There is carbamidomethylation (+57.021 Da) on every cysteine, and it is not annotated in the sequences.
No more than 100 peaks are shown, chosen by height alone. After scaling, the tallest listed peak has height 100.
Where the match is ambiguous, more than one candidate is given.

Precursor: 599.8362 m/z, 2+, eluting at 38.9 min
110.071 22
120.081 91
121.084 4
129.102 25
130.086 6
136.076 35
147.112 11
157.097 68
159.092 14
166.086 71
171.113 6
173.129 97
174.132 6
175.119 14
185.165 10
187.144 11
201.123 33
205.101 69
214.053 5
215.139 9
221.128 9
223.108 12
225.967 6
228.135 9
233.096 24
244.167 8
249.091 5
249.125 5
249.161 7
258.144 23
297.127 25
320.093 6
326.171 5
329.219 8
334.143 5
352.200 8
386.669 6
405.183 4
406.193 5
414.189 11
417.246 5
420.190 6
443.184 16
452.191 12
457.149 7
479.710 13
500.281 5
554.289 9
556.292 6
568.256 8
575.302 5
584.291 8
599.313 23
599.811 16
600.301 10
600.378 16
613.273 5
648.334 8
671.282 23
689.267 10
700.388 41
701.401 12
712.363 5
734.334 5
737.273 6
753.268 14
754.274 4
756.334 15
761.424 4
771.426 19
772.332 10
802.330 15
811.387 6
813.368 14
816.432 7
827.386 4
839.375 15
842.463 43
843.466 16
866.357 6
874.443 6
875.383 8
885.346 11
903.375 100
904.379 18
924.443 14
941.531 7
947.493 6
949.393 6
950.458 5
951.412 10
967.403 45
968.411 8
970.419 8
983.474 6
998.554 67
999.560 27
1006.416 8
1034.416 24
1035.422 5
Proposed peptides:
- TVGVAAPLDLDK | 99%
PTMs: none
Theoretical neutral mass: 1197.6605 Da
Precursor error: -2.2 ppm
Matched intensity: 26%
Backbone bonds with an ion: 6 of 11
Order taken from the database: T1-V2, P7-D11
Peak identities:
ion	m/z
y1-H2O	129.102
y1-NH3	130.086
y1	147.112
a2	173.129
a2 13C	174.132
b2	201.123
internal GVA	228.135
b3	258.144
internal PLD	326.171
y6	700.388
y7	771.426
y8	842.463
y8 13C	843.466
y9	941.531
y10	998.554
y10 13C	999.560

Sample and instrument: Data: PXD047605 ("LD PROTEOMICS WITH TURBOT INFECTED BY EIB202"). Taxon: Scophthalmus maximus. Conditions of this sample: material: liver lipid droplets; time: 48 hours post-injection; treatment: PBS injection (control). Proteolysis was carried out with trypsin. Instrument = Q Exactive HF; fragmentation = HCD.